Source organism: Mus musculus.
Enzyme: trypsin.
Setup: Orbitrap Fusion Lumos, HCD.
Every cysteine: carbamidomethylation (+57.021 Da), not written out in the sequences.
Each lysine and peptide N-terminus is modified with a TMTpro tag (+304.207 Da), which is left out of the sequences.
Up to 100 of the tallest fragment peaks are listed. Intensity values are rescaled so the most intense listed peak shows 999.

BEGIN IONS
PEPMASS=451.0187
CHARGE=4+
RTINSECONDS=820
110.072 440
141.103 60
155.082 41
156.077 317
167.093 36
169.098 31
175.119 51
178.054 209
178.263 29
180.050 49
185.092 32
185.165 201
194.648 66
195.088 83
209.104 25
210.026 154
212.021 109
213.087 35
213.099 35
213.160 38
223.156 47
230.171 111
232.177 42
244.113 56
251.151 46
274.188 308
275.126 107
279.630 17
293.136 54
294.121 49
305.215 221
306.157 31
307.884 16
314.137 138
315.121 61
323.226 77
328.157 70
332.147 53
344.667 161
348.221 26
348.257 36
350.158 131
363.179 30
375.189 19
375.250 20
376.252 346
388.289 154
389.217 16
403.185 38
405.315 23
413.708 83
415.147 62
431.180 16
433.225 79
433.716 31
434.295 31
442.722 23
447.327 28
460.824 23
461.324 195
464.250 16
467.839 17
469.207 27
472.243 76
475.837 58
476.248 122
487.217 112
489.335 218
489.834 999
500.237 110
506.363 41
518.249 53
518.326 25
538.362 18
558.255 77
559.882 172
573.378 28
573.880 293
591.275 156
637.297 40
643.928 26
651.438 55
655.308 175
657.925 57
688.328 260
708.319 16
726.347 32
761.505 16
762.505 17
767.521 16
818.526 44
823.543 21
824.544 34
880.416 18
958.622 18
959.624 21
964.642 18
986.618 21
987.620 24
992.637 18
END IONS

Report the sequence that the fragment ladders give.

Given a precursor m/z of 451.0187 and a charge of 4+, the neutral mass equals 1800.046 Da.

Reading from the C-terminal end, the y series starts at water plus a proton (19.018):
y1 156.077: +137.059 = H
y2 293.136: +137.059 = H
y3 350.158: +57.022 = G
y4 487.217: +137.059 = H
y5 558.255: +71.038 = A
y6 655.308: +97.053 = P
y7 726.347: +71.039 = A
y9 880.416: +154.069 = a gap (could be G + P, in either order)
Last y ion to MH+: 920.64 = an unresolved gap

b-ion ladder, read starting at the N-terminus, from a single proton (1.007):
b1 376.252: +375.245 = A with the terminal +304.21
b2 489.335: +113.083 = L/I

Given the precursor mass, the b ion at 489.335 and the y ion at 880.416 break bonds that are 432.31 apart: K(+304.21)

Reading, N- to C-terminus: ALK[154.069]APAHGHH (unresolved stretches are given as masses). Mass does not tell L from I, so L stands for either.

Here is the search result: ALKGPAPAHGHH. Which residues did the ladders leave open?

GP accounts for the 154.069 gap (calc. 154.074).
Whole peptide: calculated 1800.040 Da, measured 1800.046.

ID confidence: almost certain
Labelled peaks:
ion	m/z
y1	156.077
y2	293.136
y3	350.158
y4	487.217
y4++	244.113
y5	558.255
y5++	279.630
y6	655.308
y6++	328.157
y7	726.347
y9	880.416
b1	376.252
b2	489.335
b3++	461.324
b4++	489.834
b5++	538.362
b6++	573.880
b8++	657.925
y2-H2O	275.126
y3-H2O	332.147
y4-H2O	469.207
a1	348.257
internal PA-CO	141.103
internal GP	155.082
internal HG-CO	167.093
internal PA	169.098
internal HG	195.088
internal AH	209.104
internal PAH	306.157
internal PAHG	363.179
internal AHGH	403.185
internal PAHGH	500.237
imm H	110.072
intact tag	305.215